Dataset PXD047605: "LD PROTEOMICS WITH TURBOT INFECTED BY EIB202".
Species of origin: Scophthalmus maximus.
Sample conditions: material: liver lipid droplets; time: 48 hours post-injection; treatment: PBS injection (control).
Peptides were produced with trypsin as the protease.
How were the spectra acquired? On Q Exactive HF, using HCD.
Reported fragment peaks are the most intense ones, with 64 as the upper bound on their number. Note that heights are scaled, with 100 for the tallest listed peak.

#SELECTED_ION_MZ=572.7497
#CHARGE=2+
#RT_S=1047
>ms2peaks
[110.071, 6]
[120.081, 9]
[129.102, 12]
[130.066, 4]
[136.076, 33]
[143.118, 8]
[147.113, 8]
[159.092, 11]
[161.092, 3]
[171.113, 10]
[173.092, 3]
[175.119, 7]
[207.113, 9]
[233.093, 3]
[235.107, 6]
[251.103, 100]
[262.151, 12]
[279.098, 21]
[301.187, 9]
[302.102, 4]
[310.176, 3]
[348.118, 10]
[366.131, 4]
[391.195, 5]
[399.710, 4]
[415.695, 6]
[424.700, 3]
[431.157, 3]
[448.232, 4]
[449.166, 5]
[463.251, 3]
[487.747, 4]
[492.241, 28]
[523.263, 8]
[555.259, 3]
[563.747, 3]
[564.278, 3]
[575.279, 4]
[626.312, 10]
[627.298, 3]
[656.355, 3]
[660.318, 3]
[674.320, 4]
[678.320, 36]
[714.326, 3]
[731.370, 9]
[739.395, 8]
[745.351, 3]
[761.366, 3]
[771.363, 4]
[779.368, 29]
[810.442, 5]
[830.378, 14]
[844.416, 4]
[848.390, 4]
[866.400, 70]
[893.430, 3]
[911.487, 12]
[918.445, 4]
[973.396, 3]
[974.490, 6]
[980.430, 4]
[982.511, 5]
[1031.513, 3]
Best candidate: DYSTWTESR
Certainty: very strong
Calculated monoisotopic mass: 1143.4833 Da; Backbone bonds with an ion: 7 of 8; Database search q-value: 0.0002; Neutral mass: 1143.485 Da; Residues the ladder does not order: D1-Y2
Labelled peaks:
imm(Y): 136.076
imm(W): 159.092
y1: 175.119
a2: 251.103
y2: 262.151
b2: 279.098
b3-H2O: 348.118
b3: 366.131
y3: 391.195
y7-H2O++: 424.700
b4-H2O: 449.166
y4: 492.241
precursor-H2O++: 563.747
y5: 678.320
y6: 779.368
y7-H2O: 848.390
y7: 866.400
Apparently also in the isolation window: YATALYSAASK (2+, m/z 573.30): y1 147.113, b2 235.107, y5 463.251, y6 626.312, y7 739.395, y9 911.487